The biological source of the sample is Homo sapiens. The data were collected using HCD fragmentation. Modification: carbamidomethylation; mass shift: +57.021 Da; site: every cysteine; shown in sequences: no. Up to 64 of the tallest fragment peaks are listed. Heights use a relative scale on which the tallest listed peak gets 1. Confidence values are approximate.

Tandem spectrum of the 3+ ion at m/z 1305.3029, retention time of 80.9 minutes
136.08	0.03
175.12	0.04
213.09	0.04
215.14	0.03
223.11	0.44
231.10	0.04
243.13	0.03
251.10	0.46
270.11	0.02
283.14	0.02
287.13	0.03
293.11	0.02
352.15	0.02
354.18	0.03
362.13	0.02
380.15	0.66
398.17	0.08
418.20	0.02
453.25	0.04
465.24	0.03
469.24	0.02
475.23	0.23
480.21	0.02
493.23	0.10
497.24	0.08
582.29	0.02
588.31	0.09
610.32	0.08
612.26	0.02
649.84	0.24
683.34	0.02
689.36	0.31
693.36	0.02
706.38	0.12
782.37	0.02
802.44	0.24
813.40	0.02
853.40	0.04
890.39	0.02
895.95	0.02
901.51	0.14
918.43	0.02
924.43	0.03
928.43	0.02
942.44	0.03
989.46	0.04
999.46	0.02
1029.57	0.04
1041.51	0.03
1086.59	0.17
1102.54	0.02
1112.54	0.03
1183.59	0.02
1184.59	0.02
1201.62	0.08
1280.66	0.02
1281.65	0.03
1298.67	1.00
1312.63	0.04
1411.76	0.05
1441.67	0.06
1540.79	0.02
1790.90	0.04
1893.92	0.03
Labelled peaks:
y(1) +R: 175.12
y(3) +NE: 418.20
y(4) +G: 475.23
y(5) +I: 588.31
y(6) +T: 689.36
y(7) +I: 802.44
y(8) +V: 901.51
y(9) +Q: 1029.57
y(10) +G: 1086.59
y(11) +D: 1201.62
y(12) +P: 1298.67
y(12)^2: 649.84
y(13) +L: 1411.76
y(13)^2: 706.38
y(14) +E: 1540.79
y(16) +SY: 1790.90
y(16)^2: 895.95
y(2)-NH3: 287.13
y(11)-NH3: 1184.59
y(12)-H2O: 1280.66
y(12)-NH3: 1281.65
PD internal: 213.09
IT internal: 215.14
SY-CO internal: 223.11
LE internal: 243.13
SY internal: 251.10
PDG internal: 270.11
YE internal: 293.11
SYE-H2O internal: 362.13
SYE internal: 380.15
PDGQ internal: 398.17
SYEL internal: 493.23
PDGQV internal: 497.24
PDGQVI internal: 610.32
imm(Y): 136.08
Assignment: VALDFEQEMATVASSSSLEKSYELPDGQVITIGNER, good
Explained intensity: 87%
From protein: POTE ankyrin domain family member F (POTEF, A5A3E0)
Organism: Homo sapiens